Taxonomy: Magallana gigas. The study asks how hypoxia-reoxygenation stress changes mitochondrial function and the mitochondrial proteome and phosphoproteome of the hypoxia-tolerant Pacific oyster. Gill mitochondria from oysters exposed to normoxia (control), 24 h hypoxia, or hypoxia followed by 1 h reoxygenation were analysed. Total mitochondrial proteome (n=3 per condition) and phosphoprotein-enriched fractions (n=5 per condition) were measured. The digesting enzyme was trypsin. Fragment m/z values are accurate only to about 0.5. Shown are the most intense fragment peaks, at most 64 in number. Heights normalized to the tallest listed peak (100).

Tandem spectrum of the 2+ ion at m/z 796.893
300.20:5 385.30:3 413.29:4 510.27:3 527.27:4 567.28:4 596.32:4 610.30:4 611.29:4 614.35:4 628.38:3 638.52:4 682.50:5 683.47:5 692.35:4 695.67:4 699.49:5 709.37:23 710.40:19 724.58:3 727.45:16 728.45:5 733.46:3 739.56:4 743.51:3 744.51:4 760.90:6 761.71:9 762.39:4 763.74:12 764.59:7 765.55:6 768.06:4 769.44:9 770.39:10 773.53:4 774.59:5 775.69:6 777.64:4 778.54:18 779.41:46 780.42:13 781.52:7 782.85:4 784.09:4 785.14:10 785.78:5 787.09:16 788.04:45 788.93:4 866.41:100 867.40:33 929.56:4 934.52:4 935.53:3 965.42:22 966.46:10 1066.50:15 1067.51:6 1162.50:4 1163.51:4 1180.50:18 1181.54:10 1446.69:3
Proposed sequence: IGEINTVSPDQYEK (prob. 0.99)
Mods: none | Measured neutral mass: 1591.771 Da
Marked peaks: 300.20: b3; 385.30: a4; 413.29: b4; 510.27: b5-NH3; 527.27: b5; 567.28: y4; 610.30: b6-H2O; 628.38: b6; 699.49: a7; 709.37: b7-H2O; 727.45: b7; 728.45: b7 13C; 762.39: y6-NH3; 779.41: y6; 780.42: y6 13C; 788.04: p-H2O^2; 866.41: y7; 867.40: y7 13C; 965.42: y8; 966.46: y8 13C; 1066.50: y9; 1067.51: y9 13C; 1162.50: y10-H2O; 1180.50: y10; 1181.54: y10 13C; 1446.69: b13